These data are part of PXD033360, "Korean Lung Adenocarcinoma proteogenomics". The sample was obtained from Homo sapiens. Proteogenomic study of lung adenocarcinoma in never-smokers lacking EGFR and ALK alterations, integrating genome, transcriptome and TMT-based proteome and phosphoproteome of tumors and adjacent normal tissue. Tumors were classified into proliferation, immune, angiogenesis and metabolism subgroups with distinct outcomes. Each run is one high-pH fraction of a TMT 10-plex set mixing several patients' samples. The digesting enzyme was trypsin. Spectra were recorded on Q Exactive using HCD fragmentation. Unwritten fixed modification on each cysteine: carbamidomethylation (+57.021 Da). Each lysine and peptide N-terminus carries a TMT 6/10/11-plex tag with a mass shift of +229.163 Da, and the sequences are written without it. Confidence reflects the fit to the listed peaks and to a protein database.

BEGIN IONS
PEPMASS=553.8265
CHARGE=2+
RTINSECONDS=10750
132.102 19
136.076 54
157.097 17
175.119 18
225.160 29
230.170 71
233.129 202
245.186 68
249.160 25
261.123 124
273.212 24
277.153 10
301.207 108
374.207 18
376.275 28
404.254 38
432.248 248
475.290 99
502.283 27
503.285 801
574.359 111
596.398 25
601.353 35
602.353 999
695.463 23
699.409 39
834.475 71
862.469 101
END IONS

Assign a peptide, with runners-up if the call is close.
AMAVPYLL - 99%

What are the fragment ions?
132.10	y1
245.19	y2
301.21	b1
432.25	b2
503.29	b3
602.35	b4
699.41	b5
862.47	b6
273.21	a1
404.25	a2
475.29	a3
574.36	a4
834.48	a6
233.13	internal PY-CO
249.16	internal YL-CO
261.12	internal PY
277.15	internal YL
374.21	internal PYL
136.08	Imm-Y
230.17	intact tag

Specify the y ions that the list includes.
y1 and y2.

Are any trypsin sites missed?
Missed cleavages: none.